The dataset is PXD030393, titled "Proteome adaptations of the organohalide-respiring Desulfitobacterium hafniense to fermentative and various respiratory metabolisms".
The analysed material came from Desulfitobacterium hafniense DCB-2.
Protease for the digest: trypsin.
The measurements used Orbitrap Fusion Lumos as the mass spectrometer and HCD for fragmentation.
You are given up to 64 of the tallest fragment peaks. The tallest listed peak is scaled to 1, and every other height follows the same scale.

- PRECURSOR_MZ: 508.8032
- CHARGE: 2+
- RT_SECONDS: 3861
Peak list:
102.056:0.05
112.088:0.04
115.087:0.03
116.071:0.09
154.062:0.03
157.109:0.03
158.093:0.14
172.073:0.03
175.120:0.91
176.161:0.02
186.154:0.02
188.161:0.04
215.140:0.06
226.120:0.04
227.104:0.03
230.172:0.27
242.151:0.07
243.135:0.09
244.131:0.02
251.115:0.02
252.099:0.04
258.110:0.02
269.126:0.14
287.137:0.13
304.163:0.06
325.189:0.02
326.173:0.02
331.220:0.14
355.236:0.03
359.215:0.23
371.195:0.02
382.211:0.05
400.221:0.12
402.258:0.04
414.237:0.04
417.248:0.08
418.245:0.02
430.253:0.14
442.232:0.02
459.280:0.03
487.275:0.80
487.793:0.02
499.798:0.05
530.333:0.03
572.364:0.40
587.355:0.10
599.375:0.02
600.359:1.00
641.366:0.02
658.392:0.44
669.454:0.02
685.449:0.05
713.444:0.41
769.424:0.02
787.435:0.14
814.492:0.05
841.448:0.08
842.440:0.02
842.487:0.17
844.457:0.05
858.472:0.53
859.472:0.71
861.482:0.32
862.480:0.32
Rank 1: [TMT6plex]-EAGILER (high, 99%)
Monoisotopic mass: 1015.5865 Da
Precursor mass error: +5.3 ppm
Matched intensity: 67%
Protein: Glutamate dehydrogenase (Dhaf_4852, B8G0B1)
Protein positions: 44-50
Organism: Desulfitobacterium hafniense
Neutral mass: 1015.592 Da
Stretches of unproven order: none
Matched peaks: 102.056 -> imm E | 112.088 -> imm R-NH3 | 157.109 -> y1-H2O | 158.093 -> y1-NH3 | 175.120 -> y1 | 215.140 -> internal-LE-CO | 230.172 -> whole tag | 242.151 -> internal-AGI | 243.135 -> internal-LE | 287.137 -> y2-NH3 | 304.163 -> y2 | 331.220 -> a1 | 355.236 -> internal-AGIL | 359.215 -> b1 | 400.221 -> y3-NH3 | 402.258 -> a2 | 417.248 -> y3 | 430.253 -> b2 | 459.280 -> a3 | 487.275 -> b3 | 499.798 -> p-H2O²⁺ | 530.333 -> y4 | 572.364 -> a4 | 587.355 -> y5 | 600.359 -> b4 | 641.366 -> y6-NH3 | 658.392 -> y6 | 685.449 -> a5 | 713.444 -> b5 | 814.492 -> a6 | 842.487 -> b6